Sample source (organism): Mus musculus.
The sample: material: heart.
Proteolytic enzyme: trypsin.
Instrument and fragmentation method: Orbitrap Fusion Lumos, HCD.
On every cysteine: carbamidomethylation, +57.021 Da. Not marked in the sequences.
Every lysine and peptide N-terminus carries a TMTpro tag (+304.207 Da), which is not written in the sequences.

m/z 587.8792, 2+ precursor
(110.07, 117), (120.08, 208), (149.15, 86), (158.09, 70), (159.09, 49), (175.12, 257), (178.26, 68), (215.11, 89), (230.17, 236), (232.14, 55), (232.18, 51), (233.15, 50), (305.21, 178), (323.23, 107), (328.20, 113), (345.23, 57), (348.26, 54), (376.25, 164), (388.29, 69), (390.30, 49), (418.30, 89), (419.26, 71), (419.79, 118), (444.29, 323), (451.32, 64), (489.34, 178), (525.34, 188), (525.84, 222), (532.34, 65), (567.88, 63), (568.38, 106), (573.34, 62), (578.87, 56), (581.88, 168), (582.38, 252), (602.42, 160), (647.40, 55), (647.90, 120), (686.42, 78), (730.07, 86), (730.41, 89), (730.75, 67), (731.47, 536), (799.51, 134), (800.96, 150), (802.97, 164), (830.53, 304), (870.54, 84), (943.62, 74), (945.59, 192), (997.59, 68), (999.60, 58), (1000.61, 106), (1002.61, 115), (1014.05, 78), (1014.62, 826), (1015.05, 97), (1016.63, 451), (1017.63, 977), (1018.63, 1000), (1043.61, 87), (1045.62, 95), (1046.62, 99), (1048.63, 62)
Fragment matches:
- y1-NH3, 158.09
- y1, 175.12
- y2-NH3, 215.11
- y2, 232.14
- cleaved tag, 305.21
- y3-NH3, 328.20
- y3, 345.23
- a1, 348.26
- b1, 376.25
- y4, 444.29
- b2, 489.34
- y5, 573.34
- parent-H2O++, 578.87
- b3, 602.42
- y6, 686.42
- b4, 731.47
- y7, 799.51
- b5, 830.53
- b6, 943.62
Putative IDs:
1. ALLEVLGR | very strong, 99%
Modified residues: only the fixed ones
Precursor mass error: +2.8 ppm
Explained intensity: 28%
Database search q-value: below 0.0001
Measured neutral mass: 1173.744 Da
Residues whose order the peaks leave open: none